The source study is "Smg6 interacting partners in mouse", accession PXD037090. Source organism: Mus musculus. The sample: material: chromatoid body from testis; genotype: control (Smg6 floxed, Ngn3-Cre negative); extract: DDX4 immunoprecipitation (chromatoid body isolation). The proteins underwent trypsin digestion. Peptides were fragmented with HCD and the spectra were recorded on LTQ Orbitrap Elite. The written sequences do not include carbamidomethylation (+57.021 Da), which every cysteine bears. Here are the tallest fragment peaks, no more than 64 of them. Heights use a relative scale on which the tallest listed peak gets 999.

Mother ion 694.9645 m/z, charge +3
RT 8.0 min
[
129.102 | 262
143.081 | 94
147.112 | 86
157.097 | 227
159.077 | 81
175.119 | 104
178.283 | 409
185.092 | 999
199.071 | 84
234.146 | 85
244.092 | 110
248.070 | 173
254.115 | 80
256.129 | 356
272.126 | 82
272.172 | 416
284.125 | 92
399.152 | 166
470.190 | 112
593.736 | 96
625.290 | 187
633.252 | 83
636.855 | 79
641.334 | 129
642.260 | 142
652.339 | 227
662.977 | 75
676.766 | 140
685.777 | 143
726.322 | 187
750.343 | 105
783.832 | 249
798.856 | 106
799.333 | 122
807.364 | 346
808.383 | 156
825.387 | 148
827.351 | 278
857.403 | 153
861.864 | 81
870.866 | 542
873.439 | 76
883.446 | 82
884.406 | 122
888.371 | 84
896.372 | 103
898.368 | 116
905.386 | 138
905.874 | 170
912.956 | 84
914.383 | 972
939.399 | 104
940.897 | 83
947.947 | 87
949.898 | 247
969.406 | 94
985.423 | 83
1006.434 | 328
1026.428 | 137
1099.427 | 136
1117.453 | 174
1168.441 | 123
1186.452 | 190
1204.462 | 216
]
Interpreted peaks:
147.112  y1 +K
234.146  y2 +S
625.290  y12++
726.322  y14++ +SD
783.832  y15++ +D
827.351  y16++ +S
870.866  y17++ +S
914.383  y18++ +S
949.898  y19++ +A
985.423  y20++ +A
185.092  b2 +(+42.01)-AA
256.129  b3 +A
129.102  y1-H2O
861.864  y17-H2O++
905.386  y18-H2O++
905.874  y18-NH3++
940.897  y19-H2O++
157.097  a2
143.081  int AA
159.077  int AS
244.092  int NE
Top candidate: (+42.01)-AAASSSDSDSGRAESNEANSK [0.99]
Formula: C78H127N27O40 | Mass error: -0.8 ppm | Intensity explained: 47% | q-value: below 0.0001 | Source protein: BBSome complex member BBS1 (Bbs1, Q3V3N7) | Residues: 2-22 | Species: Mus musculus | Observed mass: 2081.872 Da